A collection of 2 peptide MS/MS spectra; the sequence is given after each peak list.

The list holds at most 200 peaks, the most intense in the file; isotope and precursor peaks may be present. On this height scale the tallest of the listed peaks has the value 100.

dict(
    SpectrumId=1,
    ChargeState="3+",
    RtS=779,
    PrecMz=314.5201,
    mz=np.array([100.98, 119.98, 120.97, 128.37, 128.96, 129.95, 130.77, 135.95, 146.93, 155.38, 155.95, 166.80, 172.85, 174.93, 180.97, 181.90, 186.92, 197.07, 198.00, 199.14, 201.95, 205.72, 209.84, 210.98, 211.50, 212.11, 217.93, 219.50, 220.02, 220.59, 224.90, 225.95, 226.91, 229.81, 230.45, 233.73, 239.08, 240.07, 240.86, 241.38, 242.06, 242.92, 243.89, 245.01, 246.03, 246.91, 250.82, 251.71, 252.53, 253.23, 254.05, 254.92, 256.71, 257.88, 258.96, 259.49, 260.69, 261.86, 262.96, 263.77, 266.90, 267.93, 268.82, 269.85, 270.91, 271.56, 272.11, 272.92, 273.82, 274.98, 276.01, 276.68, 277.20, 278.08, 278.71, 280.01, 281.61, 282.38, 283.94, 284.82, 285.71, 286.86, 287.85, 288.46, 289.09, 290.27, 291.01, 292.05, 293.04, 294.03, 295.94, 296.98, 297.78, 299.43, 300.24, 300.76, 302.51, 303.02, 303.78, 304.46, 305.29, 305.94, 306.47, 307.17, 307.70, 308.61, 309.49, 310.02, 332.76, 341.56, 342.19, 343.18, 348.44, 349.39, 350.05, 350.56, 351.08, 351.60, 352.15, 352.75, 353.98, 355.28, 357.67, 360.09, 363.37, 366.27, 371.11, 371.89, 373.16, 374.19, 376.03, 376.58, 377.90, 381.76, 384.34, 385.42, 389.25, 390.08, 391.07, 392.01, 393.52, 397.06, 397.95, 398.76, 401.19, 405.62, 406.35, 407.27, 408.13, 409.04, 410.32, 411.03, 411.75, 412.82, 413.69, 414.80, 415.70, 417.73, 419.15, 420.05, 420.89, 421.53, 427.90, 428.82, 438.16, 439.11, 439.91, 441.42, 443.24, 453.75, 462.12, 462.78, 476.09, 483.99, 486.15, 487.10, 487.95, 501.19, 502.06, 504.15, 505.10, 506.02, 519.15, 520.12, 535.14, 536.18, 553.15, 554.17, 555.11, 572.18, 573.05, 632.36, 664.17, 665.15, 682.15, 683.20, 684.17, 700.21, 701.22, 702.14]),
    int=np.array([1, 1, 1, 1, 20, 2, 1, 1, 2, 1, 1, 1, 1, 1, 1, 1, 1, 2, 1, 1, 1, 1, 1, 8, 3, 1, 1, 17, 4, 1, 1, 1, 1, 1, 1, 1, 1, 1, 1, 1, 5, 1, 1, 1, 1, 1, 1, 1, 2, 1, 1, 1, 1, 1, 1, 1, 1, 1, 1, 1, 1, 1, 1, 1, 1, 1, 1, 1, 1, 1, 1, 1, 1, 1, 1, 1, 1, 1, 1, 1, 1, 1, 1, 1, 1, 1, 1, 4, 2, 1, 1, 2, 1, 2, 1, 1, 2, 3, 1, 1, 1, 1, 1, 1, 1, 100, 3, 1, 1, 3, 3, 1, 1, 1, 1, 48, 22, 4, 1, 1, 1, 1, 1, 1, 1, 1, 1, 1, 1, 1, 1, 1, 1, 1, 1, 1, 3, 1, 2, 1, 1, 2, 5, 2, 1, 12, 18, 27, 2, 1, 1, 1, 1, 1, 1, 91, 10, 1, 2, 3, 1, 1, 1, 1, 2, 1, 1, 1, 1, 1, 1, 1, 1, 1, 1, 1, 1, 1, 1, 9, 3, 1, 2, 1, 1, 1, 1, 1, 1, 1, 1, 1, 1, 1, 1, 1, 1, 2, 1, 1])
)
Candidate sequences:
1. IKFDKYK: firm, 99%
Molecular formula: C46H72N10O11; Protein match: Apolipoprotein B-100 (APOB, P04114); Measured neutral mass: 940.538 Da
Peak labels:
308.61 → precursor-H2O+++
414.80 → y(6)++
350.56 → y(5)++
128.96 → y(1)-H2O
219.50 → y(3)++
405.62 → y(6)-H2O++
504.15 → b(4)
242.06 → b(2)
292.05 → y(2)-H2O
505.10 → b(4) 13C
389.25 → b(3)
700.21 → y(5)
252.53 → b(4)++
701.22 → y(5) 13C
390.08 → b(3) 13C

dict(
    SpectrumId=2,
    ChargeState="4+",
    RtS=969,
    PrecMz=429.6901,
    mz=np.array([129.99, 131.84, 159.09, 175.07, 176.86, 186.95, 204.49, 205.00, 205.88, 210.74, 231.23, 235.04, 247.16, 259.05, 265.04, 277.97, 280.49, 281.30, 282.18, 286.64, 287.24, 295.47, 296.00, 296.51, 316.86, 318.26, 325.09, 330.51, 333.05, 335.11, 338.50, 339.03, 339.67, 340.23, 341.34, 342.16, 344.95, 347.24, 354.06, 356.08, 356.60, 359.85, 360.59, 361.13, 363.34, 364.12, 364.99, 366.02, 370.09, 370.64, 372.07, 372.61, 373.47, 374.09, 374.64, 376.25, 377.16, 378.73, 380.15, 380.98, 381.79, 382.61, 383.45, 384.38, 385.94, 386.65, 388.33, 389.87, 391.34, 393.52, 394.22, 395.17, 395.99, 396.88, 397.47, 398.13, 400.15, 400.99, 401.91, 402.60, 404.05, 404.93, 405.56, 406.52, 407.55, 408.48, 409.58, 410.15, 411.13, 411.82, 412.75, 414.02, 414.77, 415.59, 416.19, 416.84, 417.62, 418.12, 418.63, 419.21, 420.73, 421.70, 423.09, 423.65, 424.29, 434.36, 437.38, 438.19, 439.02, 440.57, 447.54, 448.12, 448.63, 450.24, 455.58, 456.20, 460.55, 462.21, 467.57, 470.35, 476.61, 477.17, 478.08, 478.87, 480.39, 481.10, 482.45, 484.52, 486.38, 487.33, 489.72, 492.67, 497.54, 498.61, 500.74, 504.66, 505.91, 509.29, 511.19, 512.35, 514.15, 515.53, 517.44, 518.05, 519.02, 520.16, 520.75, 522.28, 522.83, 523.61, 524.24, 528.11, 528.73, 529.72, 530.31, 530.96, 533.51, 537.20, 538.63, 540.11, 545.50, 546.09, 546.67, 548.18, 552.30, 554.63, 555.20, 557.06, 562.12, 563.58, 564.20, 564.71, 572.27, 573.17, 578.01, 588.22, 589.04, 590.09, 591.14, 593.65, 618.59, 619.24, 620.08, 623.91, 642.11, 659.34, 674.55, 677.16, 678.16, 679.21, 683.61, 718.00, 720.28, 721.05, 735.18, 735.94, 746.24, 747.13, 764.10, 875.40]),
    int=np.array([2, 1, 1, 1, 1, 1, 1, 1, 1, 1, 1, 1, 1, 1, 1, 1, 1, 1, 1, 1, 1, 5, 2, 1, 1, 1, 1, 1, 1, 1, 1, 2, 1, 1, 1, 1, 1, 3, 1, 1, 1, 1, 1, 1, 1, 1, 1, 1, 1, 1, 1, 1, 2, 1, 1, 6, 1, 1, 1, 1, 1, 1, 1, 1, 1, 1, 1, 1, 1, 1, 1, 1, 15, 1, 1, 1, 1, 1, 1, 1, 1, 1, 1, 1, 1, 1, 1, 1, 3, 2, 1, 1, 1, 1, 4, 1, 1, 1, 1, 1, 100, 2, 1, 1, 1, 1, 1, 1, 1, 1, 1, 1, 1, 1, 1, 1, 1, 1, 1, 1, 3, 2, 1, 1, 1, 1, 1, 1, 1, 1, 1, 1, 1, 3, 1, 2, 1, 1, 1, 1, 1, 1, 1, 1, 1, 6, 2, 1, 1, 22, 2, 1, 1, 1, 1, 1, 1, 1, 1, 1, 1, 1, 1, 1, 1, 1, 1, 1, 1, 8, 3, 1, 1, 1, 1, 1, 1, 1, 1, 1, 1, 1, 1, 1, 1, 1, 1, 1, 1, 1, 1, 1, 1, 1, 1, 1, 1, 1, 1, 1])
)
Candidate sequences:
1. TCQAWSSMTPHSHSR: good, 90%
Molecular formula: C70H106N24O23S2; Protein match: Apolipoprotein(a) (LPA, P08519); Measured neutral mass: 1714.731 Da
Peak labels:
563.58 → y(10)++
520.16 → y(9)++
476.61 → y(8)++
411.13 → y(7)++
347.24 → y(9)+++

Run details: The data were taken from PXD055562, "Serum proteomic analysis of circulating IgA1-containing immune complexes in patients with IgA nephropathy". organism=Homo sapiens. The proteins underwent trypsin digestion. Mass spectrometer used: LTQ Orbitrap Velos. The fragment scans are low resolution (about ±0.5 m/z).